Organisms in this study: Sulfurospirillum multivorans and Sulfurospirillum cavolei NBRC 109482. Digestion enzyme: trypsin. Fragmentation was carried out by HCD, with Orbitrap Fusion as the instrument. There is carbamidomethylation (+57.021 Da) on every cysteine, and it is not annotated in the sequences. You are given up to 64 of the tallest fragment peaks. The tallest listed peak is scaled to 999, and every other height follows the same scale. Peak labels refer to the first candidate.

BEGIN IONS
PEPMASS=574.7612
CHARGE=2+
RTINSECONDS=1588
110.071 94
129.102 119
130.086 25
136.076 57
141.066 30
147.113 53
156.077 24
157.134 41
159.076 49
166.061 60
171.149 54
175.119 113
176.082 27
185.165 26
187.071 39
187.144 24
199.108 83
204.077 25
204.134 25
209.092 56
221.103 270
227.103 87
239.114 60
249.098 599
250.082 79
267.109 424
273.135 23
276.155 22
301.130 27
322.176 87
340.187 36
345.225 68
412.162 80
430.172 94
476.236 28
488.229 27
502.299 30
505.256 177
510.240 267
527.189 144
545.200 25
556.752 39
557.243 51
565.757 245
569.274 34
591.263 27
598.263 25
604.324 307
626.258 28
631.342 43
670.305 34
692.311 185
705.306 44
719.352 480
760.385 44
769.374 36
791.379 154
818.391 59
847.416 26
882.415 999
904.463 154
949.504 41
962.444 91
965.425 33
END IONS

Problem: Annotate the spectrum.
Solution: Imm-H (110.07), Imm-Y (136.08), y_1 (175.12), a_2 (239.11), b_2-H2O (249.10), b_2 (267.11), HY-CO internal (273.14), HY internal (301.13), y_3 (345.23), b_3-H2O (412.16), b_3 (430.17), y_4-NH3 (488.23), y_4 (505.26), y_8^2 (510.24), b_4-H2O (527.19), b_4 (545.20), precursor-H2O^2 (565.76), y_5 (604.32), b_5-H2O (626.26), y_6 (719.35), y_7 (882.42)

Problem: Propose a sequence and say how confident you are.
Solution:
#1 EHYDVCGIR - 0.99

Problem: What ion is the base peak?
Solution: The m/z 882.415 peak is y_7, meaning the last 7 residues (YDVCGIR), charge 1+.

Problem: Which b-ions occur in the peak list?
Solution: b2, b3 and b4.

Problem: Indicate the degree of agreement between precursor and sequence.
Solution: The m/z calculates to 574.7613, so the error is -0.2 ppm.